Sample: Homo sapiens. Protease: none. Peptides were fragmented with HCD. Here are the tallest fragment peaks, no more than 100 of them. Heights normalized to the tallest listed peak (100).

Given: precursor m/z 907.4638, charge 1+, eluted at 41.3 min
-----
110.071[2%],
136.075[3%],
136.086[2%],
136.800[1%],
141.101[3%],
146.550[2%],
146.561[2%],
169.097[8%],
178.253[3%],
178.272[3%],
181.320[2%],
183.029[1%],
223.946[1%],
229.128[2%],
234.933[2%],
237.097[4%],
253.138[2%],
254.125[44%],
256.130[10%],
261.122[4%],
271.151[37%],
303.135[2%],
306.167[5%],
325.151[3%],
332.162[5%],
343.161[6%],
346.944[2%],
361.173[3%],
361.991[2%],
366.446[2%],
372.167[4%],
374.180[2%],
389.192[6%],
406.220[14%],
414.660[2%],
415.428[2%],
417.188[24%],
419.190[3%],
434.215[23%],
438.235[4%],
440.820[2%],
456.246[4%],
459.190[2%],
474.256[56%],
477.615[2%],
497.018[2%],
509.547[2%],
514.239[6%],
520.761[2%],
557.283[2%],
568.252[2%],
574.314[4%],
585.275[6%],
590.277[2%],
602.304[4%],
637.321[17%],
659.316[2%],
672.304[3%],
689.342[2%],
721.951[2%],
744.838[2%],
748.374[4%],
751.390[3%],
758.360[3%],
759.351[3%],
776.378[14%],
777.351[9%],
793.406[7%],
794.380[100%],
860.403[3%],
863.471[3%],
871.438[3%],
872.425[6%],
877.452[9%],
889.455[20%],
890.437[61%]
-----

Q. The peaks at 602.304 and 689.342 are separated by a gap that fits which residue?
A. The gap comes to 87.038. The residue that fits is serine (S), residue mass 87.032.

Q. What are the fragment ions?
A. [(306.167, "y3 +SSL"), (474.256, "y5 +PA"), (637.321, "y6 +Y"), (271.151, "b2 +NR"), (434.215, "b3 +Y"), (602.304, "b5 +PA"), (689.342, "b6 +S"), (776.378, "b7 +S"), (456.246, "y5-H2O"), (514.239, "b4-NH3"), (585.275, "b5-NH3"), (672.304, "b6-NH3"), (758.360, "b7-H2O"), (759.351, "b7-NH3"), (406.220, "a3"), (574.314, "a5"), (748.374, "a7"), (889.455, "precursor-H2O"), (890.437, "precursor-NH3"), (141.101, "PA-CO internal"), (169.097, "PA internal"), (256.130, "PAS internal"), (261.122, "YP internal"), (332.162, "YPA internal"), (343.161, "PASS internal"), (419.190, "YPAS internal"), (136.075, "immonium Y")]

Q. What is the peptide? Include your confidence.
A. NRYPASSL - very high, 99%

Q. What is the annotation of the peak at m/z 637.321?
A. mz=637.321; ion=y6; description=the last 6 residues (YPASSL), charge 1+

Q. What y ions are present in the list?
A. y3, y5 and y6.

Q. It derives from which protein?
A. Transmembrane protein 59 (TMEM59, Q9BXS4), residues 289 to 296.